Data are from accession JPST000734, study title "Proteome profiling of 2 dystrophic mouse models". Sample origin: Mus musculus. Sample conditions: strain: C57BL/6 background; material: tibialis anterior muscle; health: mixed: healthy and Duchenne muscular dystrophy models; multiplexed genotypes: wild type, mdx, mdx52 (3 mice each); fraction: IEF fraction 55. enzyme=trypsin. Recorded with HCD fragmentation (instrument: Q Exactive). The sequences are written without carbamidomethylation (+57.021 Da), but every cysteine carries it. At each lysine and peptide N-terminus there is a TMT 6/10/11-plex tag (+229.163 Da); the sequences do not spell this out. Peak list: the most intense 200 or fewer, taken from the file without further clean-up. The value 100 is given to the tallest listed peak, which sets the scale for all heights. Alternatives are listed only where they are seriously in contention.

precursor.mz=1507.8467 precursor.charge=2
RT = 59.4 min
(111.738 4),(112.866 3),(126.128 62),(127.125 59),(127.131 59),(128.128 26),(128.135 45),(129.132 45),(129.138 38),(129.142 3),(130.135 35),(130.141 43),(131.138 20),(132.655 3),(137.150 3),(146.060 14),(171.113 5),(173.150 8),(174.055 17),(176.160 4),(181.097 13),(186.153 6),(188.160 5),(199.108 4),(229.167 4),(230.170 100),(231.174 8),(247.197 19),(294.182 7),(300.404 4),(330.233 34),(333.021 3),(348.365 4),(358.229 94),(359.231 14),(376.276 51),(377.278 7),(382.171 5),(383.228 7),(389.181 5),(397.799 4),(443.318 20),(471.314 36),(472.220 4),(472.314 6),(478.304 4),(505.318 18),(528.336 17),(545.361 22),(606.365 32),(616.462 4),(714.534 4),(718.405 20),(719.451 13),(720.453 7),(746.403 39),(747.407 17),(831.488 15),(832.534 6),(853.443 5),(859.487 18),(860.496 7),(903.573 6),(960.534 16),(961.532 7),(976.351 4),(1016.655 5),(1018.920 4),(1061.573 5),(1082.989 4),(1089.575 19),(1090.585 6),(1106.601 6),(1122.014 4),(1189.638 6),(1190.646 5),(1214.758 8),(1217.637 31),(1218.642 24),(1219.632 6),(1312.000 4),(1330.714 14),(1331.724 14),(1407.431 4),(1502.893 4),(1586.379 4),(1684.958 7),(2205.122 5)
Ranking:
#1 QIGW[Dioxidation]LTEQLPSGGTAPTLALLTEK [90%]
PTMs: dioxidation on W4
Formula: C130[13C]8H226N30[15N]2O42
Calculated monoisotopic mass: 3013.6741 Da
Share of listed intensity explained: 85%
From protein: Alpha-1-syntrophin (Snta1, Q61234)
Position in protein: 290-313
Organism: Mus musculus
Observed mass: 3013.679 Da
Order not fixed by the main ion series: P10-A15, P16-T17
Peak annotations: tag reporter = 126.13, tag reporter = 127.13, tag reporter = 127.13, tag reporter = 128.13, tag reporter = 128.14, tag reporter = 129.13, tag reporter = 129.14, tag reporter = 129.14, tag reporter = 130.14, tag reporter = 130.14, tag reporter = 131.14, int IG = 171.11, int PT-H2O = 181.10, int PT = 199.11, cleaved tag = 230.17, cleaved tag isotope = 231.17, a1 = 330.23, b1 = 358.23, b1 isotope = 359.23, y1 = 376.28, y1 isotope = 377.28, int APTL = 383.23, int IGW[Dioxidation] = 389.18, a2 = 443.32, b2 = 471.31, b2 isotope = 472.31, y2 = 505.32, b3 = 528.34, y3 = 606.37, a4 = 718.41, y4 = 719.45, y4 isotope = 720.45, b4 = 746.40, b4 isotope = 747.41, a5 = 831.49, y5 = 832.53, b5 = 859.49, b5 isotope = 860.50, y6 = 903.57, b6 = 960.53, b6 isotope = 961.53, y7 = 1016.66, b7 = 1089.58, b7 isotope = 1090.59, a8 = 1189.64, a8 isotope = 1190.65, y9 = 1214.76, b8 = 1217.64, b8 isotope = 1218.64, b9 = 1330.71, b9 isotope = 1331.72, y15 = 1684.96